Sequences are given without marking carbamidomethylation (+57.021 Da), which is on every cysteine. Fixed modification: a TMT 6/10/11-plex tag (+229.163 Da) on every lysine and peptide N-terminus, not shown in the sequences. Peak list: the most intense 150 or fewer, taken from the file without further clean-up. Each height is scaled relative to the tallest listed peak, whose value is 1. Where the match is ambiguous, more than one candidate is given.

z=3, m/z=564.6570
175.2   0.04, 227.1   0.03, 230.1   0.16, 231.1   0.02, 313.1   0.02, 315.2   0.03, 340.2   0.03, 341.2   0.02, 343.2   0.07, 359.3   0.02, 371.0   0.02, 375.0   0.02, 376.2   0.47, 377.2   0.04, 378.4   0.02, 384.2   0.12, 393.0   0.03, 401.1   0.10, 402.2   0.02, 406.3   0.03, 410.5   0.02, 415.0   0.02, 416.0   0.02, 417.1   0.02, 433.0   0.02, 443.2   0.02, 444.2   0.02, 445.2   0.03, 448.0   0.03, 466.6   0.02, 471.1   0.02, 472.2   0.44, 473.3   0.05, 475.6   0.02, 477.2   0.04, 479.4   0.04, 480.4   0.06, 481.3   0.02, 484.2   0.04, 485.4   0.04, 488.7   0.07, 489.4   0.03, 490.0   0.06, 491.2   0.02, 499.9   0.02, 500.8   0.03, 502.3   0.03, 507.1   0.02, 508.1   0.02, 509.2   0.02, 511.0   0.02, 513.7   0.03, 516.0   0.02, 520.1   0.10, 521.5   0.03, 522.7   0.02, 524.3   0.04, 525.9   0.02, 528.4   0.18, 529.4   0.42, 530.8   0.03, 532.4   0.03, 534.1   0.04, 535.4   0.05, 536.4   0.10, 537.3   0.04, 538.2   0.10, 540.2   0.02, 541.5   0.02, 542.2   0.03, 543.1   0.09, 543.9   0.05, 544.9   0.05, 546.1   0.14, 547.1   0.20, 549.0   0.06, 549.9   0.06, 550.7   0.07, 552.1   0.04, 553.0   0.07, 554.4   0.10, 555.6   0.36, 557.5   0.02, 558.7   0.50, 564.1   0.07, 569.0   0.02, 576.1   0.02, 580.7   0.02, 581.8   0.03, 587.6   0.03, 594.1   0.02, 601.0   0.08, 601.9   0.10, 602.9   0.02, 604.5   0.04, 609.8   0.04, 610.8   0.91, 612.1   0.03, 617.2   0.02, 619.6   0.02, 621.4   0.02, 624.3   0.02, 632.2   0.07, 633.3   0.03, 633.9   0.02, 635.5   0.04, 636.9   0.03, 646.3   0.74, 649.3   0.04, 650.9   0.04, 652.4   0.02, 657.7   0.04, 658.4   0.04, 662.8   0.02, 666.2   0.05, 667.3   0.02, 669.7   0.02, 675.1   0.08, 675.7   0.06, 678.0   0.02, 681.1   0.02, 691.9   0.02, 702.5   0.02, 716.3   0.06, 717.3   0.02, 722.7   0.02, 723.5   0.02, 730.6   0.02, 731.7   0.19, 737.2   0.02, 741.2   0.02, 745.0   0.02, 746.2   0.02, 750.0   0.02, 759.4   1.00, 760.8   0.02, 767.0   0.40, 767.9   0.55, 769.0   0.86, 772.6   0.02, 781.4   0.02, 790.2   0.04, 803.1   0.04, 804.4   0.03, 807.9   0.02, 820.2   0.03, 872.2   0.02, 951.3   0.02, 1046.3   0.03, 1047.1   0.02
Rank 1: LEPFSMKPER (confidence 0.95)
PTMs: only the fixed ones
Chemical formula: C71[13C]8H128N16[15N]2O20S
Backbone bonds with an ion: 4 of 9
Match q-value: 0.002
Protein's organism: Mus musculus
Measured neutral mass: 1690.949 Da
Ion assignments:
* 175.2 = y1
* 343.2 = b1
* 384.2 = y3-NH3
* 401.1 = y3
* 402.2 = y3 13C
* 472.2 = b2
* 473.3 = b2 13C
* 558.7 = precursor-H2O^3+
* 601.9 = y8-H2O^2+
* 610.8 = y8^2+
* 646.3 = b7^2+
* 759.4 = b9^2+

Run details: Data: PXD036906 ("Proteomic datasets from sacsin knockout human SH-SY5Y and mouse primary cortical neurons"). The specimen is from Mus musculus. Peptides were generated by digestion with trypsin. Fragmentation by CID. The fragment scans are low resolution (about ±0.5 m/z).